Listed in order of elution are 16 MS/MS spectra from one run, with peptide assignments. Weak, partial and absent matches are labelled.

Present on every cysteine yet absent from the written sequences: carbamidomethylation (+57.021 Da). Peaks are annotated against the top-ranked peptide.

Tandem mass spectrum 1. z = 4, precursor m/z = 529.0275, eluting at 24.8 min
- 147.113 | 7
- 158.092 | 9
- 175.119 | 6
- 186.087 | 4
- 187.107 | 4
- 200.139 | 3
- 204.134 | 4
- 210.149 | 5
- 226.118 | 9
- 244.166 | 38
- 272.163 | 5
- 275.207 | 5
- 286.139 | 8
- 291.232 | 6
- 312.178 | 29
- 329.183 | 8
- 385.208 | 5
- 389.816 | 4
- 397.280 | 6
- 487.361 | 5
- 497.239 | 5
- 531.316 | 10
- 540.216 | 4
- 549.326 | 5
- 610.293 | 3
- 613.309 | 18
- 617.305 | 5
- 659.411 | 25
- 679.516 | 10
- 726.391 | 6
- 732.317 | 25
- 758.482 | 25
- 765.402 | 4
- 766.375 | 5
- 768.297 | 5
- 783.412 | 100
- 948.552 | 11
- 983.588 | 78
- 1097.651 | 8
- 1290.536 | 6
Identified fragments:
  147.113 y1
  275.207 y2
  286.139 internal GDI
  385.208 internal VGDI
  487.361 y4
  497.239 internal PQVGD
  549.326 y10++
  659.411 y6
  732.317 b7
  758.482 y7
  983.588 y9
  1097.651 y10
Ranked matches: {"TTKDNGDVNANPQVGDIVKK": 0.90}
Elemental formula: C88H149N27O33; Calculated monoisotopic mass: 2112.0811 Da; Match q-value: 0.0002; Precursor neutral mass: 2112.081 Da

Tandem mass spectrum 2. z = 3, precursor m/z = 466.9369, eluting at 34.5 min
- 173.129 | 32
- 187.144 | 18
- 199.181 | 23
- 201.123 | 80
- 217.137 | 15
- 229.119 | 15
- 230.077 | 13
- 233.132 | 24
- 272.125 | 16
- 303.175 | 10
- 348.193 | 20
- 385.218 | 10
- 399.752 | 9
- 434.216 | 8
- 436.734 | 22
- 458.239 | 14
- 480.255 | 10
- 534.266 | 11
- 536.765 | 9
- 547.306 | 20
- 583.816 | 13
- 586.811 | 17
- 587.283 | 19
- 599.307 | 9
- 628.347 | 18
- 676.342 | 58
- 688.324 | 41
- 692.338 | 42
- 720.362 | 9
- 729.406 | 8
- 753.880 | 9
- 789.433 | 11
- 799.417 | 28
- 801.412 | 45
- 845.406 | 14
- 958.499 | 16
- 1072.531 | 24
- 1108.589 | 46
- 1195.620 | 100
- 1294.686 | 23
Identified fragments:
  199.181 a2
  458.239 y4
  586.811 y11++
  845.406 y8
  958.499 y9
Ranked matches: {"IITLIGDSKPGER": 0.90}
Elemental formula: C61H107N17O20; Calculated monoisotopic mass: 1397.7878 Da; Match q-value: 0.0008; Precursor neutral mass: 1397.789 Da

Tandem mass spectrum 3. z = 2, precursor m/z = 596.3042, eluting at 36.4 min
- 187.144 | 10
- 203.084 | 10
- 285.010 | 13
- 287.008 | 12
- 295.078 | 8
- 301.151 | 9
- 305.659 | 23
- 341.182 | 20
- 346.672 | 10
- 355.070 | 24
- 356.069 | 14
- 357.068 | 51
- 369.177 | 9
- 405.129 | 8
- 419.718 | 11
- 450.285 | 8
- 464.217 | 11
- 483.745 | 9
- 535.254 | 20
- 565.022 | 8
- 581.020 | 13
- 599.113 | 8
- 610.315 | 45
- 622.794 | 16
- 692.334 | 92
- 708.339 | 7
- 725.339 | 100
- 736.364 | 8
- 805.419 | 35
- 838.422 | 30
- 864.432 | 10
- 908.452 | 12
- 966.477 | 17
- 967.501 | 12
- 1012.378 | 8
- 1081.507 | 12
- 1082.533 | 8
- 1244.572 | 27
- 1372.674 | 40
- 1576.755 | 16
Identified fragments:
  346.672 y5++
  369.177 b4-H2O
  692.334 y5
  805.419 y6
Ranked matches: {"ESGILPQEYR": 0.60}
Precursor neutral mass: 1190.594 Da

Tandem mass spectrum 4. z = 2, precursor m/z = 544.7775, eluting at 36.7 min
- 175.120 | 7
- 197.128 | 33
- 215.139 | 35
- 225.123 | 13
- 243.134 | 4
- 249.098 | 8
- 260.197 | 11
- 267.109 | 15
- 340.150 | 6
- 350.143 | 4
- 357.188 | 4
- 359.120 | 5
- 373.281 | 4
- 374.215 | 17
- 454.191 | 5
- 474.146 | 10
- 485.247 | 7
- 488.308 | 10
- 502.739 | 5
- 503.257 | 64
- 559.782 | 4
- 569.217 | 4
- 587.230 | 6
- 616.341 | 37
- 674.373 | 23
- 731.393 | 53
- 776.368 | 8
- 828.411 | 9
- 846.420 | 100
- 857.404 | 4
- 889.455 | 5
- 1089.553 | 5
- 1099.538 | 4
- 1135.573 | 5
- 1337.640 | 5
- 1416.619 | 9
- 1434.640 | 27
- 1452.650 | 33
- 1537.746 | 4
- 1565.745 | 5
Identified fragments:
  215.139 a2
  225.123 b2-H2O
  243.134 b2
  260.197 y2
  340.150 b3-H2O
  359.120 internal DGGE
  373.281 y3
  454.191 b5-H2O
  488.308 y4
  674.373 y6
  731.393 y7
  828.411 y8-H2O
  846.420 y8
Ranked matches: {"EIDGGEDILK": 0.99}
Elemental formula: C46H77N11O19; Calculated monoisotopic mass: 1087.5397 Da; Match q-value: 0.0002; Precursor neutral mass: 1087.540 Da

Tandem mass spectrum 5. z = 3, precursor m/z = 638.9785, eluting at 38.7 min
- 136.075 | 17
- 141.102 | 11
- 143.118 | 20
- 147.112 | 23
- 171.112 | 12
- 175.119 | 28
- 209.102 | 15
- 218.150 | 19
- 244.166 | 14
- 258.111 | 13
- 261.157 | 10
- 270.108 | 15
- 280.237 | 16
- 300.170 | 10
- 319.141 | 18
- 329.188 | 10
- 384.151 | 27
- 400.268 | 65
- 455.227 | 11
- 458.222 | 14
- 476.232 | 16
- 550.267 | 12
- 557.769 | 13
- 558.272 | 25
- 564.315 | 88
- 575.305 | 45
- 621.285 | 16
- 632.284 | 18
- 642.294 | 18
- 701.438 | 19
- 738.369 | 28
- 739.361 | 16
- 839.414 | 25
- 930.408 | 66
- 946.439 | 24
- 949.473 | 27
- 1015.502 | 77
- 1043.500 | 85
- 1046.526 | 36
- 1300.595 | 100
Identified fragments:
  136.075 Y immonium
  147.112 y1
  218.150 y2
  300.170 b2
  329.188 y3-H2O
  400.268 a3
  458.222 y4-H2O
  476.232 y4
  558.272 y5-NH3
  575.305 y5
  738.369 y6
  839.414 y7
Ranked matches: {"IWKYDAANNTYVEEAK": 0.90}
Elemental formula: C87H127N21O28; Calculated monoisotopic mass: 1913.9159 Da; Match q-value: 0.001; Precursor neutral mass: 1913.914 Da

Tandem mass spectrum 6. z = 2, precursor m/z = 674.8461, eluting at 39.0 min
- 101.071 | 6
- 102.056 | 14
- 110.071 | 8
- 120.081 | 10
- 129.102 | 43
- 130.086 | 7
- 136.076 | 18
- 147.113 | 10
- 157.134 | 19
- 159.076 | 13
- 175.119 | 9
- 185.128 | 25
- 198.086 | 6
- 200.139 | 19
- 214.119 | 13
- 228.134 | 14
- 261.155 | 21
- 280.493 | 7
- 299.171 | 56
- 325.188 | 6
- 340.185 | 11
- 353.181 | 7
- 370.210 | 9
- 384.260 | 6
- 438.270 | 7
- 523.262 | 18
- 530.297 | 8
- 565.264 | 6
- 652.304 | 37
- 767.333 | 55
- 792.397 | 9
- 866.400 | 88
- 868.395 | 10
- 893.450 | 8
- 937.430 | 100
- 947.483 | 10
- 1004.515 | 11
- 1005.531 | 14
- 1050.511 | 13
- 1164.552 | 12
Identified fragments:
  101.071 Q immonium
  102.056 E immonium
  136.076 Y immonium
  157.134 a2
  175.119 y1
  185.128 b2
  200.139 internal NL-CO
  228.134 internal NL
  299.171 b3
  370.210 internal ANLA
  523.262 y4
  652.304 y5
  767.333 y6
  866.400 y7
  937.430 y8
  1050.511 y9
  1164.552 y10
Ranked matches: {"LANLAVDEYGQR": 0.99}
Elemental formula: C58H93N17O20; Calculated monoisotopic mass: 1347.6783 Da; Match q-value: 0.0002; Precursor neutral mass: 1347.678 Da

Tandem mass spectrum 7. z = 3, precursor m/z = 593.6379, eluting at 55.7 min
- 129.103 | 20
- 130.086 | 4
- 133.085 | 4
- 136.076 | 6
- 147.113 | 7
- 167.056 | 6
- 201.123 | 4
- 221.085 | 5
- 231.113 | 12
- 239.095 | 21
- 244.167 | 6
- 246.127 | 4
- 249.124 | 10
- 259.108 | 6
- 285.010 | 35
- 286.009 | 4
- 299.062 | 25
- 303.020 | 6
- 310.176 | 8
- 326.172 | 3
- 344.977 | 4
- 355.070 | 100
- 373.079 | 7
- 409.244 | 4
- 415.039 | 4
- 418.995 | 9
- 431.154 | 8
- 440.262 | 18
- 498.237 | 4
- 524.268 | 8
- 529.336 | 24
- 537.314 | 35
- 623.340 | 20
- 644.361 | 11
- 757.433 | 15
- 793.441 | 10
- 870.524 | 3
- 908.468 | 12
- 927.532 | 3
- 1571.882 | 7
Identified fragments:
  129.103 y1-H2O
  130.086 y1-NH3
  147.113 y1
  529.336 y5
  644.361 y6
  757.433 y7
  870.524 y8
Ranked matches: {"NKEM[Oxidation]FDQLIDPLATK": 0.90}
Elemental formula: C78H127N19O26S; Calculated monoisotopic mass: 1777.8920 Da; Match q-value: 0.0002; Precursor neutral mass: 1777.892 Da

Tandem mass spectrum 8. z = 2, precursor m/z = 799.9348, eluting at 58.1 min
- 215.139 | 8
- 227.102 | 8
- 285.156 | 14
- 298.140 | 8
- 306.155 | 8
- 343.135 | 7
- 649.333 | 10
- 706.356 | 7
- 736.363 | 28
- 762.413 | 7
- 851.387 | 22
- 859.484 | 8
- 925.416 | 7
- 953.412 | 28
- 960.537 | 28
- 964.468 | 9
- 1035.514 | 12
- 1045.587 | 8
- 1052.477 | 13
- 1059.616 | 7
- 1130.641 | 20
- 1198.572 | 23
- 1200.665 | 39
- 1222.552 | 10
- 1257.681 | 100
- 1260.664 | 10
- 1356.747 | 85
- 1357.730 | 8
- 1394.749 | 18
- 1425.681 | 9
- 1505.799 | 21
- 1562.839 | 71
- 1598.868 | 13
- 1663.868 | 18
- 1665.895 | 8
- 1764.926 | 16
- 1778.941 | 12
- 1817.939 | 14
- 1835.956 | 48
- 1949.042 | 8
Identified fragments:
  215.139 a2
  859.484 y7
  960.537 y8
  1059.616 y9
  1130.641 y10
  1356.747 y12
  1598.868 precursor
Ranked matches: {"ELPEAVTNLEDKLK": 0.90}
Elemental formula: C70H119N17O25; Calculated monoisotopic mass: 1597.8563 Da; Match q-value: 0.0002; Precursor neutral mass: 1597.855 Da

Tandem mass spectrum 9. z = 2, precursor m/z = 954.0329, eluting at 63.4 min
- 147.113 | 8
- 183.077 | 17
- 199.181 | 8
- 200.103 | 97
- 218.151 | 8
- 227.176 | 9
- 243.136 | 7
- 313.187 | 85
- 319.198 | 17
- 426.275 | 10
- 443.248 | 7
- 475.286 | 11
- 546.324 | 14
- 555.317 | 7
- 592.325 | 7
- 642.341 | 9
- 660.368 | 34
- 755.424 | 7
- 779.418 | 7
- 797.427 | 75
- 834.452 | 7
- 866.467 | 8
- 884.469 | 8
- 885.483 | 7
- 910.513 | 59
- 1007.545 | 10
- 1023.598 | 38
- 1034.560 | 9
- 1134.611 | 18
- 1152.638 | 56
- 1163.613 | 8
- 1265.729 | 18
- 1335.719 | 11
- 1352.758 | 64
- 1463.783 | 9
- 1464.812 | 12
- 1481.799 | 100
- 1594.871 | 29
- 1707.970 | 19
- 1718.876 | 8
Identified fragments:
  147.113 y1
  183.077 b2-NH3
  199.181 internal LI-CO
  200.103 b2
  218.151 y2
  227.176 internal LI
  243.136 internal IE
  313.187 b3
  319.198 y3
  426.275 b4
  443.248 internal LIES
  475.286 y5
  546.324 y6
  555.317 b5
  642.341 b6
  660.368 y7
  755.424 b7
  779.418 y8-H2O
  797.427 y8
  866.467 b8-H2O
  884.469 b8
  910.513 y9
  1023.598 y10
  1152.638 y11
  1265.729 y12
  1335.719 y13-NH3
  1352.758 y13
  1463.783 y14-H2O
  1481.799 y14
  1594.871 y15
  1707.970 y16
Ranked matches: {"AQLIESLEILHNAGVTAK": 0.99}
Elemental formula: C84H143N23O27; Calculated monoisotopic mass: 1906.0524 Da; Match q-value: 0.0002; Precursor neutral mass: 1906.051 Da

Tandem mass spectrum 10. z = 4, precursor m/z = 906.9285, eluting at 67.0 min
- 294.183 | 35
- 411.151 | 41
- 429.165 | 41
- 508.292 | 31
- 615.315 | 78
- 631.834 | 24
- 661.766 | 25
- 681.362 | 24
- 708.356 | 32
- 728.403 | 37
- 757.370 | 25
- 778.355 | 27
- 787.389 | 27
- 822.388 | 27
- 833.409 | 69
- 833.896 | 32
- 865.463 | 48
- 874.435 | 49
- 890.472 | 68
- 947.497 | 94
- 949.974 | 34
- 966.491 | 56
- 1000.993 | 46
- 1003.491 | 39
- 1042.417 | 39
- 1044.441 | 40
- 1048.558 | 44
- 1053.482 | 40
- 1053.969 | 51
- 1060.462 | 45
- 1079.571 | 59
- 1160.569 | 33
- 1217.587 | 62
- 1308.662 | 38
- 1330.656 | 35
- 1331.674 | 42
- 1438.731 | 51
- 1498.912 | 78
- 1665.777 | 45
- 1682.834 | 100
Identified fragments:
  294.183 y2
  615.315 y5
  728.403 y6
  833.409 y14++
  865.463 y7
  966.491 y8
  1003.491 y17++
  1042.417 b8-H2O
  1079.571 y9
  1308.662 y11
  1665.777 y14
Ranked matches: {"ELEECRQDTQSGVSLNLNNENDLTHLTGYFK": 0.90}
Elemental formula: C152H238N44O57S; Calculated monoisotopic mass: 3623.6798 Da; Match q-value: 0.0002; Precursor neutral mass: 3623.685 Da

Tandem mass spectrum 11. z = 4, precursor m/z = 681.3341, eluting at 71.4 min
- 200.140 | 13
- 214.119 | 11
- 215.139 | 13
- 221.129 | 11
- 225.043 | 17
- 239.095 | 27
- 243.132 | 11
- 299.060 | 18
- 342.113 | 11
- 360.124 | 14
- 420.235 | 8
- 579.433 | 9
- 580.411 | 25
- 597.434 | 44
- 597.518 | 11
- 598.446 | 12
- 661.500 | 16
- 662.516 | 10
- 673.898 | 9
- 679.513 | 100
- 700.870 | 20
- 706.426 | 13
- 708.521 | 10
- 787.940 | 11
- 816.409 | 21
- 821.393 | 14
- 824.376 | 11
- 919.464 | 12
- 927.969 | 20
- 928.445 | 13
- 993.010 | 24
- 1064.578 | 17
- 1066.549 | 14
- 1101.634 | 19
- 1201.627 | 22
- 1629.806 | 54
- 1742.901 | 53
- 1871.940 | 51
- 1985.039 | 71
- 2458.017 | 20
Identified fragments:
  214.119 b2
  700.870 y12++
  927.969 y16-NH3++
  993.010 y17++
  1064.578 y9
  1066.549 y18++
  1201.627 y10
  1629.806 y14
  1742.901 y15
  1871.940 y16
  1985.039 y17
Ranked matches: {"NVEM[Oxidation]TFIEINDAQHAFVRDELSK": 0.90}
Elemental formula: C118H184N32O40S; Calculated monoisotopic mass: 2721.3068 Da; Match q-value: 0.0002; Precursor neutral mass: 2721.307 Da

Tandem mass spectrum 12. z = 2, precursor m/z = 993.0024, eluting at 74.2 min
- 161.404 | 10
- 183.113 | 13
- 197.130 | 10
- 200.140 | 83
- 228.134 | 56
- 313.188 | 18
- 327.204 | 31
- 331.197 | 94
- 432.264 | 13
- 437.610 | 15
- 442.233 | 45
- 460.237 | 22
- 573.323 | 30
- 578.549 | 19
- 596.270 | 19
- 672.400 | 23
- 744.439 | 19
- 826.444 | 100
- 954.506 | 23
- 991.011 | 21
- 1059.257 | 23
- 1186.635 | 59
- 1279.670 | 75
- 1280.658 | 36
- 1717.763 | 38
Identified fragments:
  200.140 a2
  228.134 b2
  313.188 y3-H2O
  327.204 b3
  331.197 y3
  442.233 b4
  460.237 y4
  573.323 y5
  596.270 b6-NH3
  672.400 y6
  1186.635 y11
Ranked matches: {"NLVDNGWTDNLAVLEPSK": 0.90}
Elemental formula: C87H137N23O30; Calculated monoisotopic mass: 1983.9902 Da; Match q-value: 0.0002; Precursor neutral mass: 1983.990 Da

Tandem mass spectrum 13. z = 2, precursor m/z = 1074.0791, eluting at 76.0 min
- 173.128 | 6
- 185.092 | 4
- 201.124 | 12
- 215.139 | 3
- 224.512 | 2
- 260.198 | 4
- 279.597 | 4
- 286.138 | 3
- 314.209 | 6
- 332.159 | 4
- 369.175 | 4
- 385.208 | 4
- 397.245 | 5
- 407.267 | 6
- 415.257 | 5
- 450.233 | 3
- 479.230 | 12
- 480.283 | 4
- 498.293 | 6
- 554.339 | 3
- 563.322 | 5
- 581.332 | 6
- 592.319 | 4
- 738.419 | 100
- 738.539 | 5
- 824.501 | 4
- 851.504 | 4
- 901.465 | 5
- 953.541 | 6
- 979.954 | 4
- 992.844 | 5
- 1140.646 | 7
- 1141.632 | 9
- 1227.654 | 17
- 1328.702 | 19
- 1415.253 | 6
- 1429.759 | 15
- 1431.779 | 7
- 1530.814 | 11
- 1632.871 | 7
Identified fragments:
  173.128 a2
  185.092 internal PS
  201.124 b2
  215.139 internal IT
  260.198 y2
  314.209 b3
  332.159 internal PSF
  397.245 b4-H2O
  407.267 y3
  415.257 b4
  479.230 internal PSFF
  498.293 b5-H2O
  554.339 y4
  592.319 internal PSFFL
  738.419 y6
  851.504 y7
  1140.646 y10
  1227.654 y11
  1328.702 y12
  1429.759 y13
  1530.814 y14
Ranked matches: {"SIITTTTTTSTSTIPSFFLK": 0.99}
Elemental formula: C97H159N21O33; Calculated monoisotopic mass: 2146.1409 Da; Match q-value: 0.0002; Precursor neutral mass: 2146.144 Da

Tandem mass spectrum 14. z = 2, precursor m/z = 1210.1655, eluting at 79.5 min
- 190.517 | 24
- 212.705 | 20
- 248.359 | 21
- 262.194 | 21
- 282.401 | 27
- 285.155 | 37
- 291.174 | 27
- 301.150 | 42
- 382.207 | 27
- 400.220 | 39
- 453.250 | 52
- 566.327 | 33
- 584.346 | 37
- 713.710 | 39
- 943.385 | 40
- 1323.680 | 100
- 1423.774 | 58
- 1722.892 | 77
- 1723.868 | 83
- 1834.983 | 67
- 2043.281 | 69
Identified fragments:
  285.155 internal NVA
  301.150 b3
  382.207 b4-H2O
  400.220 b4
  453.250 b5-H2O
  566.327 b6-H2O
  584.346 b6
  1323.680 y12
  1722.892 y17
Ranked matches: {"SVNVAIIGSGVVGSSYLSQLNNLK": 0.60}
Precursor neutral mass: 2418.316 Da

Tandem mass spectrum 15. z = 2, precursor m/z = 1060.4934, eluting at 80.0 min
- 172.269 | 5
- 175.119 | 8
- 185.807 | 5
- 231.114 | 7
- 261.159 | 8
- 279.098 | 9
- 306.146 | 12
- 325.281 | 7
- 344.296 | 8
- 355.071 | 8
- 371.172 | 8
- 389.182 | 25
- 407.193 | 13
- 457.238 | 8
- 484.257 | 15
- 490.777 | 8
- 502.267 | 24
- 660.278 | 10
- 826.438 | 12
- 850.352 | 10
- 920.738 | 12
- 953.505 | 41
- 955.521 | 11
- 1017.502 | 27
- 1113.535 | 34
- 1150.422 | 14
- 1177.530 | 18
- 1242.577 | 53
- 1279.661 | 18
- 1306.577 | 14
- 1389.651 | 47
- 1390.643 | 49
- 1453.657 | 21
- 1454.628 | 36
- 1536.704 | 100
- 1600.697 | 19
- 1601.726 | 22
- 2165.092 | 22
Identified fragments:
  175.119 y1
  306.146 b3
  389.182 b4-H2O
  407.193 b4
  502.267 b5-H2O
  953.505 y8-CH4SO
  1017.502 y8
  1113.535 y9-CH4SO
  1177.530 y9
  1242.577 y10-CH4SO
  1306.577 y10
  1389.651 y11-CH4SO
  1390.643 y11-CH4SO iso1
  1453.657 y11
  1536.704 y12-CH4SO
  1600.697 y12
Ranked matches: {"SAFTLFFECPEQVM[Oxidation]LER": 0.99}
Elemental formula: C95H142N22O29S2; Calculated monoisotopic mass: 2118.9754 Da; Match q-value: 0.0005; Precursor neutral mass: 2118.972 Da

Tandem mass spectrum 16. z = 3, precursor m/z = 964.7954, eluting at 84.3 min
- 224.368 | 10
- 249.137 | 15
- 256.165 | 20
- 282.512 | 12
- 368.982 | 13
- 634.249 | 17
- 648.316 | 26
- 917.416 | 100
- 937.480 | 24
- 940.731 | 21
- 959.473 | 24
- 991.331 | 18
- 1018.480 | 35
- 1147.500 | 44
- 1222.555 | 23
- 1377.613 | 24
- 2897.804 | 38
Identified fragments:
  256.165 b3
  648.316 y4
  917.416 y7
  1018.480 y8
  1147.500 y9
Ranked matches: {"ALALGASCVMMGGLLAGTAETPGDYFYR": 0.60}
Precursor neutral mass: 2891.364 Da

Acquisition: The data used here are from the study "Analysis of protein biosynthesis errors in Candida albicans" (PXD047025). Sample origin: Candida albicans. Glass-bead lysis, then 12% SDS-PAGE with 8 gel fractions per lane and in-gel tryptic digestion. C18 nanoLC with a 92 min gradient on a Q Exactive, DDA top-10 HCD. Reinjections used exclusion lists of the most abundant peptides. Sample details: strain: T0; genotype: wild type; material: cells; medium: YPD; time: exponential phase (OD 1.0-1.5). Proteins were proteolysed with trypsin. The peptides were measured on Q Exactive.